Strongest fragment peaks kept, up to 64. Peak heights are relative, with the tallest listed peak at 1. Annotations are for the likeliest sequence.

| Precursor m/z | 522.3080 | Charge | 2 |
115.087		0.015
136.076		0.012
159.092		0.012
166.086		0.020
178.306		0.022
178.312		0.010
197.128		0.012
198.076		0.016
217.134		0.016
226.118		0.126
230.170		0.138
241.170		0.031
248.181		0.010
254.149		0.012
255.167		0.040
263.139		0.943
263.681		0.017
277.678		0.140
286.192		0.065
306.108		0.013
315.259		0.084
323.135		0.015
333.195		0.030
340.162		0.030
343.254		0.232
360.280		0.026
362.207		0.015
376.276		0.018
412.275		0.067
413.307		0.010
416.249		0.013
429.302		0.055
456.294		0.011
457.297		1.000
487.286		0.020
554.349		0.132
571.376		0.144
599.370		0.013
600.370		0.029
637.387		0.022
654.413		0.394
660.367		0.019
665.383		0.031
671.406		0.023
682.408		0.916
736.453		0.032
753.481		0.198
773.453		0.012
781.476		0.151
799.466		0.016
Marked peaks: 166.086 = y1+; 263.139 = y2+; 362.207 = y3+; 343.254 = b1+; 457.297 = b2+; 554.349 = b3+; 682.408 = b4+; 781.476 = b5+; 665.383 = b4-NH3+; 315.259 = a1+; 429.302 = a2+; 654.413 = a4+; 753.481 = a5+; 197.128 = int. VP; 226.118 = int. PQ; 340.162 = int. NPQ; 230.170 = tag ion
Best hit: [+229.1629]-LNPQVPF
Probability correct: 0.98
Elemental formula: C47[13C]4H79N10[15N]O12; Theoretical neutral mass: 1042.6014 Da; Bonds covered: 6 of 6; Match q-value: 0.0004; From protein: Mucin-13 (Muc13, P19467); Taxon: Mus musculus; Order not fixed by the main ion series: none

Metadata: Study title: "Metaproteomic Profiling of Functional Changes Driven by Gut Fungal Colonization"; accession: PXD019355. The specimen is from Mus musculus. Sample details: material: jejunal tissue. The enzyme used for digestion was trypsin. Instrument: Orbitrap Fusion Lumos (fragmentation by HCD).